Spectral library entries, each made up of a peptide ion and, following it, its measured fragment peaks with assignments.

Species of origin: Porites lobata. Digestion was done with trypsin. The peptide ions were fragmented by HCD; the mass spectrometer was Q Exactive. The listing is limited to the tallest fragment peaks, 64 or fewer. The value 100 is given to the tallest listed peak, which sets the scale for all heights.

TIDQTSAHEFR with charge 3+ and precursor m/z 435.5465
97.393 2
101.071 17 immonium Q
104.053 2
110.072 8 immonium H
112.087 2 immonium R-NH3
120.081 7 immonium F
129.102 11
130.086 6
133.061 17
136.076 25
142.123 3
143.118 8
145.097 12
147.113 10
158.092 4 y1-NH3
159.092 4
171.149 2
173.092 9
173.129 2
175.119 36 y1
185.092 2
185.165 24
187.144 100 a2
193.097 14
201.123 5 ID-CO internal
210.025 6
213.087 2
213.160 10
215.139 9 b2
226.082 4
227.066 6
228.134 4
229.118 5 ID internal
233.165 7
244.093 15 DQ internal
244.166 17
251.068 13
261.160 3
282.108 3
294.648 5 y4^2
321.694 4
322.187 14 y2
372.224 10
373.682 5 y6^2
400.235 4
418.244 3
424.207 5 y7^2
430.241 11
441.704 3
451.231 7 y3
470.718 3
479.231 5 y8-H2O^2
479.725 8 y8-NH3^2
536.742 2 y9-H2O^2
545.750 9 y9^2
559.282 8
585.333 4
588.289 12 y4
648.310 5
658.351 21
659.326 6 y5
698.418 7
746.356 15 y6
847.406 14 y7
How sure: secure